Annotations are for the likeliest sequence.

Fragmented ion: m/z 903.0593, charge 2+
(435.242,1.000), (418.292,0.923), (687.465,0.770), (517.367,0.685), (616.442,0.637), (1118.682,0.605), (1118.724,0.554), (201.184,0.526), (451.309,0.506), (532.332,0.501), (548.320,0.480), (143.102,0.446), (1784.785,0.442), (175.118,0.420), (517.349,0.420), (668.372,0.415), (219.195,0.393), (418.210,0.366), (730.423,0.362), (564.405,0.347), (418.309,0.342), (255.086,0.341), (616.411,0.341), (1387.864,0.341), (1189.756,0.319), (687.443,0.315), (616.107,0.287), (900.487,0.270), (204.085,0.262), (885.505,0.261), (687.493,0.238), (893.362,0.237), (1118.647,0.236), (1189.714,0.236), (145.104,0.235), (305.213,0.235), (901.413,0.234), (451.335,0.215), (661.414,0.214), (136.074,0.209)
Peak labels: 564.405 y2 +IK(+304.21) | 1118.682 y7 | 1189.714 y8 +A | 1387.864 y10 +VV | 418.292 b1 +(+304.21)-L | 517.367 b2 +V | 616.442 b3 +V | 687.465 b4 +A | 668.372 int. PPNFVI | 305.213 tag ion
Peptide: (+304.21)-LVVAPPNFVIK(+304.21)
Match confidence: 0.99
Elemental formula: C73[13C]14H145N19[15N]2O19
Calculated monoisotopic mass: 1804.1436 Da
Precursor mass error: -21.9 ppm
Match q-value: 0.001

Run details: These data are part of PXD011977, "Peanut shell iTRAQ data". This sample is of Arachis hypogaea origin. Sample details: run type: fraction series; material: shell; extract: high-pH reversed-phase peptide fraction; itraq channels: mixed treatment conditions. Proteins were cut into peptides with trypsin. Analysis was carried out on TripleTOF 5600.